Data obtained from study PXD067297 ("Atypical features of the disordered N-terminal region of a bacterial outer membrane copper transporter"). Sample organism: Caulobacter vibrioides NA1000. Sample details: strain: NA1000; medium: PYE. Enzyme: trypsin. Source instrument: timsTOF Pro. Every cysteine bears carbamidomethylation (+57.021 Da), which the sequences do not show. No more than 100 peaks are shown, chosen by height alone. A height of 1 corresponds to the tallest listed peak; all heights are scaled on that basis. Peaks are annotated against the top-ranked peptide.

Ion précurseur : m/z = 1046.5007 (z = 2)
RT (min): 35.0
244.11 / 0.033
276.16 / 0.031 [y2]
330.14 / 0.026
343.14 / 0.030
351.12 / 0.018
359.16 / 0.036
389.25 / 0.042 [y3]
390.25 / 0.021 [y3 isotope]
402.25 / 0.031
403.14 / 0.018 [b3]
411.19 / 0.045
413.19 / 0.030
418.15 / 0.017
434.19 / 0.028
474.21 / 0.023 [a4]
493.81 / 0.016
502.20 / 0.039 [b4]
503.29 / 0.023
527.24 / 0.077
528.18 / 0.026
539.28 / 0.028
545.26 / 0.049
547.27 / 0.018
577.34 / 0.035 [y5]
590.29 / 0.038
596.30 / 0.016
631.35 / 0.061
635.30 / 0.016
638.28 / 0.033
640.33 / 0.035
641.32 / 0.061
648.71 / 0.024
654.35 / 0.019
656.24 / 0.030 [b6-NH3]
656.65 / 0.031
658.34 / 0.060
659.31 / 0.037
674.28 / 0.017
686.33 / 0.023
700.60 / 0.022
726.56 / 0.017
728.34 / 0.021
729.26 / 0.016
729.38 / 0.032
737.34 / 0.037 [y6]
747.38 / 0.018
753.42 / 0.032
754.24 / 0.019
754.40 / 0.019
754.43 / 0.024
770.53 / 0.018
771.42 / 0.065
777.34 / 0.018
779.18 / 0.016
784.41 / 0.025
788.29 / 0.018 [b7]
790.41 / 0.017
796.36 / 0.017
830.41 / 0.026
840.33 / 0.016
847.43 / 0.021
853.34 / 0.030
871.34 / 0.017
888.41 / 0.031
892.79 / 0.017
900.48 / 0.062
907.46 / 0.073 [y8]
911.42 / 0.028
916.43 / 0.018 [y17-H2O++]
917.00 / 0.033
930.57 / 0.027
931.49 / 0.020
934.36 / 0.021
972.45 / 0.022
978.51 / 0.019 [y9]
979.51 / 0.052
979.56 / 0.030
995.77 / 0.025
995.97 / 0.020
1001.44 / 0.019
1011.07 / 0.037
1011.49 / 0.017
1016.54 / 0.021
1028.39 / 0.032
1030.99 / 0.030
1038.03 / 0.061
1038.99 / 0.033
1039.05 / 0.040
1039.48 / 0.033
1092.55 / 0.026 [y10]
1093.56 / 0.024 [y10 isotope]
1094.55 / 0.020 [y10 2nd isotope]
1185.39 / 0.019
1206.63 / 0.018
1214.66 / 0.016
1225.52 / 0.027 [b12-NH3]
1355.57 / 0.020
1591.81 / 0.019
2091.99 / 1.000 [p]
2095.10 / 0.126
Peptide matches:
  NQCVNGDVLNAGICSTITR (80%)